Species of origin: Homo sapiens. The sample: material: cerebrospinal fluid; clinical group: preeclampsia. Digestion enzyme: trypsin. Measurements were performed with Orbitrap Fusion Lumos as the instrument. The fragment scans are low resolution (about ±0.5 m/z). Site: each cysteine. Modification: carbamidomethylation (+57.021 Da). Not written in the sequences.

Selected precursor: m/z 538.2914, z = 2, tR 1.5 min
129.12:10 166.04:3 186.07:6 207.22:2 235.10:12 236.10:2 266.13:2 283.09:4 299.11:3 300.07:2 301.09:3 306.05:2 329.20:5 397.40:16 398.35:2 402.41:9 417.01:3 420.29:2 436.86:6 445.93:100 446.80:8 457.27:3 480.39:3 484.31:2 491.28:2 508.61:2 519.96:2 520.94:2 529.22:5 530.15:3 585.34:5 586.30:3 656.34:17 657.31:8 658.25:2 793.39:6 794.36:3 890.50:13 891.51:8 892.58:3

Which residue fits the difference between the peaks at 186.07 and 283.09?
A difference of 97.02 is observed; it matches proline (P), residue mass 97.05.

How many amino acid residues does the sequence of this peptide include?
10 amino acid residues.

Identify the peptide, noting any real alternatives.
GKPHAQQPGR
Probability: 99%

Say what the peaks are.
186.07 (b2) | 266.13 (b3-NH3) | 283.09 (b3) | 329.20 (y3) | 397.40 (y7²⁺) | 402.41 (b4-H2O) | 445.93 (y8²⁺) | 457.27 (y4) | 491.28 (b5) | 529.22 (precursor-H2O²⁺) | 585.34 (y5) | 656.34 (y6) | 657.31 (y6 iso1) | 793.39 (y7) | 794.36 (y7 iso1) | 890.50 (y8) | 891.51 (y8 iso1)

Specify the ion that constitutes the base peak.
mz=445.93; ion=y8²⁺; description=the last 8 residues (PHAQQPGR), charge 2+

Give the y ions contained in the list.
y3, y4, y5, y6, y7 and y8.

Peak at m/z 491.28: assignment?
The signal at m/z 491.28 is annotated b5: the first 5 residues (GKPHA), charge 1+.